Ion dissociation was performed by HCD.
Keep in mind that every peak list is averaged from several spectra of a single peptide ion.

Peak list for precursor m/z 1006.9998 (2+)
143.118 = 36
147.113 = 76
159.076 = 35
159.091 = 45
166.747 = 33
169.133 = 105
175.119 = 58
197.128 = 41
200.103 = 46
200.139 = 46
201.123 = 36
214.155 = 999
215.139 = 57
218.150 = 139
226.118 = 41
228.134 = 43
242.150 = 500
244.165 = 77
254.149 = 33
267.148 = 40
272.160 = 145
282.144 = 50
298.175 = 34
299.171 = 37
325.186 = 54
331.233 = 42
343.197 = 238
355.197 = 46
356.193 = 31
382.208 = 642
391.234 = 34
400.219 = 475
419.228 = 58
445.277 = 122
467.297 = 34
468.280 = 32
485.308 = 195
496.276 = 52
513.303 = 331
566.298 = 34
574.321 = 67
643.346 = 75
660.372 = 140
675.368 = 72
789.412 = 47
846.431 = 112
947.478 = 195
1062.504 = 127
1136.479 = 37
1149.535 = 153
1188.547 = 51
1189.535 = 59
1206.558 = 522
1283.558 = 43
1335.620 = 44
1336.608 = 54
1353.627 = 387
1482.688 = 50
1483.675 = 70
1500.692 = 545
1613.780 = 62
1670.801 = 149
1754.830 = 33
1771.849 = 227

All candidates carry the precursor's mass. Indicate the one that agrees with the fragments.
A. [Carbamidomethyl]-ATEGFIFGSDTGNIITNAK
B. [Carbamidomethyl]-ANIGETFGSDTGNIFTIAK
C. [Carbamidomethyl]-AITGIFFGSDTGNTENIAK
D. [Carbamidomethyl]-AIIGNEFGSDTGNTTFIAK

[Carbamidomethyl]-AITGIFFGSDTGNTENIAK, choice C.

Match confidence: 99%
Identified fragments: y1 (147.11), TG internal (159.08), IT-H2O internal (197.13), y2-H2O (200.14), y2-NH3 (201.12), a2 (214.16), IT internal (215.14), y2 (218.15), NI internal (228.13), b2 (242.15), ITG-H2O internal (254.15), ITG internal (272.16), NIA internal (299.17), b3-H2O (325.19), y3 (331.23), b3 (343.20), b4-H2O (382.21), b4 (400.22), TGIF internal (419.23), y4 (445.28), a5 (485.31), b5 (513.30), y5 (574.32), b6 (660.37), y6 (675.37), y7 (789.41), y8 (846.43), y9 (947.48), y10 (1062.50), y11 (1149.54), y12-H2O (1188.55), y12-NH3 (1189.54), y12 (1206.56), y13-H2O (1335.62), y13-NH3 (1336.61), y13 (1353.63), y14-H2O (1482.69), y14-NH3 (1483.68), y14 (1500.69), y15 (1613.78), y16 (1670.80), y17-NH3 (1754.83), y17 (1771.85)